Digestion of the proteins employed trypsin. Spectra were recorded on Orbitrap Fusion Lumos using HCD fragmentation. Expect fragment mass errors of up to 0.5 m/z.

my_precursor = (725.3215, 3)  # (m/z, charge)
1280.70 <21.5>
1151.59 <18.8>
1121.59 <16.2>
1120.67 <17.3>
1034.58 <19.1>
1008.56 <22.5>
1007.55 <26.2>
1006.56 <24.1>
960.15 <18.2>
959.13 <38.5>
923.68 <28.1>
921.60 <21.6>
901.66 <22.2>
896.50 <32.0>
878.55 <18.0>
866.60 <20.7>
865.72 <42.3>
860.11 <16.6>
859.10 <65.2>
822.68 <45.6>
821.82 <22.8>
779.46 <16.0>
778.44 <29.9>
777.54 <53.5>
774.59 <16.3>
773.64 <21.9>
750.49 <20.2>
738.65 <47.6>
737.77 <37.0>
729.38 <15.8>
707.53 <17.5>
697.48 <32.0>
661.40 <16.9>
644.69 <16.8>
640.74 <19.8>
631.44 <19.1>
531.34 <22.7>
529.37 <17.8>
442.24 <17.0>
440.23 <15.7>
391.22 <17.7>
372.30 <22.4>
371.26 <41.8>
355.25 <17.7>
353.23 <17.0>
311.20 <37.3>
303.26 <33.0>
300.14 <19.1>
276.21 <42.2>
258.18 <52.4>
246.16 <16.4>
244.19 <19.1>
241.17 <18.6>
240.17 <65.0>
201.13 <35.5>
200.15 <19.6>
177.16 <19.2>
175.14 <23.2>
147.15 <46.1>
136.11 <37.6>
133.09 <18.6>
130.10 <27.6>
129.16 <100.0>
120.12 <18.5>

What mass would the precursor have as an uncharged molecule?
(m/z − 1.00728) × 3 = 2172.943 Da.

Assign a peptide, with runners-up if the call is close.
  EQAEYC[+57.0215]IENMRPYVDEK (99%)

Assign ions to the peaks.
129.16: y1-H2O+, 859.10: y13++, 240.17: b2-H2O+, 777.54: y12++, 258.18: b2+, 147.15: y1+, 276.21: y2+, 959.13: y15++, 136.11: imm Y, 311.20: b3-H2O+ or b5++, 697.48: y11++, 923.68: y14++, 1280.70: y10+, 750.49: y6+, 640.74: y10++, 1151.59: y9+, 391.22: y3+, 440.23: b4-H2O+